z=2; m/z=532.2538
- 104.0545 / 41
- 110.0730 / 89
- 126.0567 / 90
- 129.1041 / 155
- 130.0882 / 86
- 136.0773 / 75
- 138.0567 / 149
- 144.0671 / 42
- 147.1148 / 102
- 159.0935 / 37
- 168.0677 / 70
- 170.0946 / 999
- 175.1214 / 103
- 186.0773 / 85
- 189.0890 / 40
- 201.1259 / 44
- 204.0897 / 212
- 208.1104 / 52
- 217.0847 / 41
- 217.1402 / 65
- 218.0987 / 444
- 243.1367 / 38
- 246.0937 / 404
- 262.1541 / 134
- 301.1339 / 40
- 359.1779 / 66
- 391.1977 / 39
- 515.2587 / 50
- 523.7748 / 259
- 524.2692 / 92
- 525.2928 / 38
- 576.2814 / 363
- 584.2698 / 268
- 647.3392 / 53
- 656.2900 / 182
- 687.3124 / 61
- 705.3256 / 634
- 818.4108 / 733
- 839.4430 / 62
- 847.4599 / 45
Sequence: (cam)-GMIEGQESR
Probability: 65%
Measured neutral mass: 1062.493 Da
Fragment matches:
104.0545: M immonium
175.1214: y1
189.0890: internal-ES-CO
217.0847: internal-ES
218.0987: a2
243.1367: internal-IE
246.0937: b2
262.1541: y2
359.1779: b3
391.1977: y3
576.2814: y5
687.3124: y6-H2O
705.3256: y6
818.4108: y7

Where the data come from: The sample: material: bacterial cells; medium: meat simulation medium; time: exponential growth phase. Protease used: trypsin. MS2 spectra: HCD, acquired on Q Exactive HF-X.